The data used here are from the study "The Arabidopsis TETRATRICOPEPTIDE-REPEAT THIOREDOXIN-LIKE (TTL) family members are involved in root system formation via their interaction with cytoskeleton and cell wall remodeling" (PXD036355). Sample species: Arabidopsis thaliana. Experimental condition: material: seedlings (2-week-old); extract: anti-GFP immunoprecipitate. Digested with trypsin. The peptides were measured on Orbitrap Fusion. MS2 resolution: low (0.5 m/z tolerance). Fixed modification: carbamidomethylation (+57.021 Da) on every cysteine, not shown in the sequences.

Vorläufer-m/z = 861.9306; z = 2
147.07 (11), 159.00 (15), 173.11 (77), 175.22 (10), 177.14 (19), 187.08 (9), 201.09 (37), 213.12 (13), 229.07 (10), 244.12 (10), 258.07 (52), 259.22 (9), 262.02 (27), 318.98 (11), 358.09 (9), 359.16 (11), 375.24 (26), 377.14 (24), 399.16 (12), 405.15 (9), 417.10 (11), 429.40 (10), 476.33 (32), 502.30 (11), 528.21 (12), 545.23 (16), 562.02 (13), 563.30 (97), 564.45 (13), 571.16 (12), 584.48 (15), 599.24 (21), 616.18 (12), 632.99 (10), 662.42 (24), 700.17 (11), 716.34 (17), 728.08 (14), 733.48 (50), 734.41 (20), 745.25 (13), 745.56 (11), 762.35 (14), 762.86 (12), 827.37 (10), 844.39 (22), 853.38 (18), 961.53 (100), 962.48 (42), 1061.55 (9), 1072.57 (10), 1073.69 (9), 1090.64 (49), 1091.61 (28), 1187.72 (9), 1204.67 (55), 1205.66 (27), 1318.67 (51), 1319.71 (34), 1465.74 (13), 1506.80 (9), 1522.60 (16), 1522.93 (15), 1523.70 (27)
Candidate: SLGFNNEVEAVSTLDK
Estimated probability: 0.99
Modified residues: none | Error: -0.3 ppm | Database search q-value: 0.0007 | Neutral mass: 1721.847 Da
Fragment assignments:
ion	m/z
y1	147.07
a2	173.11
b2	201.09
y2-H2O	244.12
b3	258.07
y2	262.02
y3	375.24
a4	377.14
b4	405.15
y4	476.33
b5-NH3	502.30
y5	563.30
y5 13C	564.45
y6	662.42
y7-NH3	716.34
y7 or y13++	733.48
b7-NH3	745.25
b7	762.35
b8-NH3	844.39
y9	961.53
y9 13C	962.48
b10	1061.55
y10-H2O	1072.57
y10	1090.64
y10 13C	1091.61
y11	1204.67
y11 13C	1205.66
y12	1318.67
y12 13C	1319.71
y13	1465.74